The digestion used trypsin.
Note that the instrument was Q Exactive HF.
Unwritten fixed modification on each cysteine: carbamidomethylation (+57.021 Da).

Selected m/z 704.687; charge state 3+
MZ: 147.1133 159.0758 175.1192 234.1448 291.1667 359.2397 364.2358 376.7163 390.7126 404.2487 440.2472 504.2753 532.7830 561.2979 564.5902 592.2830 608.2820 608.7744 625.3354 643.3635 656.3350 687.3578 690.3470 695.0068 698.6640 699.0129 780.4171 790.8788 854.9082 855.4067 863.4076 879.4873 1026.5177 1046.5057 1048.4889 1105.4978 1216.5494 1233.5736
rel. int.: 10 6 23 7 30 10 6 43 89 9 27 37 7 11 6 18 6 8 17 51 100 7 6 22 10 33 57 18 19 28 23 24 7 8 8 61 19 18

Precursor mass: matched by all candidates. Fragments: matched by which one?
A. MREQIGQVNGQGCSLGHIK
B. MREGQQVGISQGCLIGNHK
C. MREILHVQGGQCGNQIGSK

Answer: C
Count of matched b and y ions: 1 for A, 2 for B and 19 for C.

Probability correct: 0.99
Fragment matches: y1 147.1133, y2 234.1448, y3 291.1667, y4 404.2487, y8 863.4076, y10 1048.4889, y11 1105.4978, y12 1233.5736, b5 643.3635, b6 780.4171, b6^2+ 390.7126, b7 879.4873, b7^2+ 440.2472, b8^2+ 504.2753, b9^2+ 532.7830, b10^2+ 561.2979, b11^2+ 625.3354, b14^2+ 790.8788, b15^2+ 854.9082, y12-17 1216.5494, y12-18^2+ 608.2820, y12-17^2+ 608.7744, precursor-17^3+ 699.0129, int ILH 364.2358, b15^2+ M+1 855.4067